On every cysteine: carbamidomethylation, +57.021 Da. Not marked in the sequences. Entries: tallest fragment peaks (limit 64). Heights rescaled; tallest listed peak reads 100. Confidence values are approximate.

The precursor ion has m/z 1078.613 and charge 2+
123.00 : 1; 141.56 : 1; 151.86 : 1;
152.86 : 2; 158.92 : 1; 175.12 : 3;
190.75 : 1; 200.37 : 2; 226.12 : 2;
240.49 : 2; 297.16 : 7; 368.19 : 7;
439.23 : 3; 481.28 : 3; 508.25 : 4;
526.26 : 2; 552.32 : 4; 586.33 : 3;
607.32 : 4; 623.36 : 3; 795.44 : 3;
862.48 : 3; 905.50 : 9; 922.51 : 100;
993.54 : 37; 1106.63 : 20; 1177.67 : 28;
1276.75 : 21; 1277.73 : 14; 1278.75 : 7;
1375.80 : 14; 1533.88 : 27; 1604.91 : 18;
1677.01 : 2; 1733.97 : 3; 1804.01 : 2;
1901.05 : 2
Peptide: LAAPAGAAGTVVALAPPAAPNTVR
Match confidence: 99%
Modifications: none; Share of listed intensity explained: 85%; Cleavages seen: 13 of 23; Source protein: 5'-3' exoribonuclease 1 (LOC113502334, A0A7E5WHN5); Protein positions: 1115-1138
Ion assignments:
123.00 : 1 = ?; 141.56 : 1 = ?; 151.86 : 1 = ?;
152.86 : 2 = ?; 158.92 : 1 = ?; 175.12 : 3 = y1;
190.75 : 1 = ?; 200.37 : 2 = ?; 226.12 : 2 = PAG internal;
240.49 : 2 = ?; 297.16 : 7 = APAG internal; 368.19 : 7 = PAGAA internal;
439.23 : 3 = ?; 481.28 : 3 = b6; 508.25 : 4 = ?;
526.26 : 2 = ?; 552.32 : 4 = b7; 586.33 : 3 = y5;
607.32 : 4 = ?; 623.36 : 3 = b8; 795.44 : 3 = ?;
862.48 : 3 = b11-H2O; 905.50 : 9 = y9-NH3; 922.51 : 100 = y9;
993.54 : 37 = y10; 1106.63 : 20 = y11; 1177.67 : 28 = y12;
1276.75 : 21 = y13; 1277.73 : 14 = ?; 1278.75 : 7 = ?;
1375.80 : 14 = y14; 1533.88 : 27 = y16; 1604.91 : 18 = y17;
1677.01 : 2 = ?; 1733.97 : 3 = ?; 1804.01 : 2 = y20;
1901.05 : 2 = y21

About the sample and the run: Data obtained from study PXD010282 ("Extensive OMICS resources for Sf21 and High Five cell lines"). Species listed for the study: Spodoptera frugiperda and Trichoplusia ni. Sample details: strain: High Five; material: cells; extract: tryptic peptides, high pH reversed-phase prefractionated; method: MaxQuant Andromeda peak list, HCD FTMS. Protease: trypsin. Fragment m/z values are singly charged equivalents where a charge could be assigned, and as recorded otherwise.